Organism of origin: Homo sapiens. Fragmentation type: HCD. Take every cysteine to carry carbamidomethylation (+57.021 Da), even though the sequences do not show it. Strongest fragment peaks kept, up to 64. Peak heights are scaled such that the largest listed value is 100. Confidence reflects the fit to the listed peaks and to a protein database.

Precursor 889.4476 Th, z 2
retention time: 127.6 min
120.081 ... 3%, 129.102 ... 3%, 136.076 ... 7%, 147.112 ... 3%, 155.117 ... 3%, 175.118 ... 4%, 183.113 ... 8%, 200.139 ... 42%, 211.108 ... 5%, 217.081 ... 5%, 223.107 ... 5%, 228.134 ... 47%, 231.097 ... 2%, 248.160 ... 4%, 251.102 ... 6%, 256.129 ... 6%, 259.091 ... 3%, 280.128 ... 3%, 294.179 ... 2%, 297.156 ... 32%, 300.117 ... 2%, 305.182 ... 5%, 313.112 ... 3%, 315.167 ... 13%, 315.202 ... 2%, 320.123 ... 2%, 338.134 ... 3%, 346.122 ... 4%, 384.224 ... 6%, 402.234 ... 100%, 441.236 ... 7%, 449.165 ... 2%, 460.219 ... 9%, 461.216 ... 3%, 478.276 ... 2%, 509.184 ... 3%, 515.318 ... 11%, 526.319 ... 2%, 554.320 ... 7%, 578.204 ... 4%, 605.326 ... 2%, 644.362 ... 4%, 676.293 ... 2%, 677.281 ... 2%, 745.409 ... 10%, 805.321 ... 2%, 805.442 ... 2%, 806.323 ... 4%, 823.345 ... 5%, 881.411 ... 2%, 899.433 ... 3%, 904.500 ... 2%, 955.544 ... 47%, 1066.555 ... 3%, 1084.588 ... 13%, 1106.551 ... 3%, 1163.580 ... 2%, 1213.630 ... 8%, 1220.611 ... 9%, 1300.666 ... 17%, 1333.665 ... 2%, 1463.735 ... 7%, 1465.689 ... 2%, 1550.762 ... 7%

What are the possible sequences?
NLSYSEEPITEIPGTK (99%)

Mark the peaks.
402.234,y4
955.544,y9
228.134,b2
200.139,a2
297.156,b3-H2O
1300.666,y12
315.167,b3
1084.588,y10
515.318,y5
745.409,y7
460.219,b4-H2O
1213.630,y11
136.076,Y immonium
1550.762,y14
1463.735,y13
554.320,internal PITEI
441.236,internal EPIT
256.129,internal PGT
384.224,y4-H2O
251.102,internal SY
211.108,b2-NH3
823.345,b7
223.107,internal SY-CO
305.182,y3
217.081,internal SE
346.122,internal SEE
644.362,y6
248.160,y2
806.323,b7-NH3
147.112,y1
338.134,internal SYS
509.184,internal YSEE
259.091,internal EE
129.102,y1-H2O
677.281,b6-NH3
320.123,internal SYS-H2O
676.293,b6-H2O
231.097,internal TE
478.276,y9 2+

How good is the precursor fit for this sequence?
Theoretical m/z = 889.4464, thus error = +1.4 ppm.

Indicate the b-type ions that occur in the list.
b2, b3 and b7.